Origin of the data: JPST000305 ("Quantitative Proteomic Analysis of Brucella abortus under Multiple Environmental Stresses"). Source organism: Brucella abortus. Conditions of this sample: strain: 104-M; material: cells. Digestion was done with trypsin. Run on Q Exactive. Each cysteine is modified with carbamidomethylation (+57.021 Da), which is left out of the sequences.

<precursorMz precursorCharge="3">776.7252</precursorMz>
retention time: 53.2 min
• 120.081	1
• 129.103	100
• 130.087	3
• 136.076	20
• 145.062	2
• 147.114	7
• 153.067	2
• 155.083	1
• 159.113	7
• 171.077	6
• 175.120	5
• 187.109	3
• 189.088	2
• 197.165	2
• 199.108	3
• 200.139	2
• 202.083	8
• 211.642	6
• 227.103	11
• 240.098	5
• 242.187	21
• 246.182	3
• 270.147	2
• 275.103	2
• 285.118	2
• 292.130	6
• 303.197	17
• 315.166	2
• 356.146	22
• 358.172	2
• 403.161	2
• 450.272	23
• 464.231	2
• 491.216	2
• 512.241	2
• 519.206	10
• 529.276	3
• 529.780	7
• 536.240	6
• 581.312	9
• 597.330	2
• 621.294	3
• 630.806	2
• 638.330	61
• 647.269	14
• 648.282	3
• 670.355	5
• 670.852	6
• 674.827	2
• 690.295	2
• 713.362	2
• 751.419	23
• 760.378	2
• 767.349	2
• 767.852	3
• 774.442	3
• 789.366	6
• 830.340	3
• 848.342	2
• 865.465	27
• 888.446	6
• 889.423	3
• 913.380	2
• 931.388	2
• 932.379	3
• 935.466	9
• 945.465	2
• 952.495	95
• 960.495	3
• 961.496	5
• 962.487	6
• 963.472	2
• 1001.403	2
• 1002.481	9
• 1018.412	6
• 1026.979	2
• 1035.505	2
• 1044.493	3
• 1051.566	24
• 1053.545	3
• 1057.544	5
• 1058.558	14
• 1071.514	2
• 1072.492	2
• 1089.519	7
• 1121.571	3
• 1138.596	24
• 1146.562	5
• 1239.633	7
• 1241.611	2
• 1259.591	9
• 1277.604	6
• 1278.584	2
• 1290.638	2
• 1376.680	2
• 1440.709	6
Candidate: LKPEEYQGGSTSVSNLGMFGVK
How sure: near certain, 99%
Not ruled out: none
Formula: C102H162N26O34S
Monoisotopic mass: 2327.1467 Da
Mass error: +3.0 ppm
Matched intensity: 77%
Bond coverage: 17 of 21
Protein match: Acetyltransferase component of pyruvate dehydrogenase complex (aceF, Q57D12)
Residues the ladder does not order: L1-K2, P3-E5, F19-G20
Fragment matches: 120.081 immonium F | 129.103 y1-H2O | 130.087 y1-NH3 | 136.076 immonium Y | 145.062 int GS | 147.114 y1 | 159.113 int SV-CO | 171.077 int ST-H2O | 187.109 int SV | 189.088 int ST | 199.108 int PE-CO | 202.083 int SN | 227.103 int PE | 242.187 b2 | 246.182 y2 | 292.130 int YQ | 315.166 int SNL | 356.146 int PEE | 450.272 y4 | 464.231 b8-H2O(2+) | 519.206 int PEEY | 581.312 y5 | 597.330 b5 | 638.330 y6 | 647.269 int PEEYQ | 751.419 y7 | 760.378 b6 | 789.366 b15(2+) | 865.465 y8 | 888.446 b7 | 935.466 y9-NH3 | 945.465 b8 | 952.495 y9 | 1002.481 b9 | 1051.566 y10 | 1071.514 b10-H2O | 1072.492 b10-NH3 | 1089.519 b10 | 1121.571 y11-NH3 | 1138.596 y11 | 1239.633 y12 | 1259.591 b12-H2O | 1277.604 b12 | 1376.680 b13 | 1440.709 y15